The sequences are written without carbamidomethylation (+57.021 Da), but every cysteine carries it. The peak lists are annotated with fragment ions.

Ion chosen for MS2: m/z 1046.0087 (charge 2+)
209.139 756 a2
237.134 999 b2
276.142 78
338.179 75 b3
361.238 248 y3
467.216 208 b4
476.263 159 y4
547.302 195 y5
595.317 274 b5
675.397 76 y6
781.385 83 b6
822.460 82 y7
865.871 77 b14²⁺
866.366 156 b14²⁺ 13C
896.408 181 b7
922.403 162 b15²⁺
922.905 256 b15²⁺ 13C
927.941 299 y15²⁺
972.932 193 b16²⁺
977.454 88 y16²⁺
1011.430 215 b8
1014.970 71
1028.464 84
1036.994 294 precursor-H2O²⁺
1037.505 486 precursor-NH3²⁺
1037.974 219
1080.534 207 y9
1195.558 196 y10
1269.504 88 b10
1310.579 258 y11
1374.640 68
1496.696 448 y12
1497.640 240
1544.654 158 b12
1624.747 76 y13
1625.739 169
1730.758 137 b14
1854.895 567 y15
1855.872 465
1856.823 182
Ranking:
1) HVTEKWDDEEFKADLTK (prob. 99%)
Modified residues: none | Theoretical neutral mass: 2089.9956 Da | Intensity explained: 83% | Species: Nasonia vitripennis | Precursor neutral mass: 2090.003 Da | Order not fixed by the main ion series: none

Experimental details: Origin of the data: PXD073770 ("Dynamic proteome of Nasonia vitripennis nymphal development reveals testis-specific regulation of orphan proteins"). organism=Nasonia vitripennis. The protease here was trypsin. Instrument = Q Exactive HF.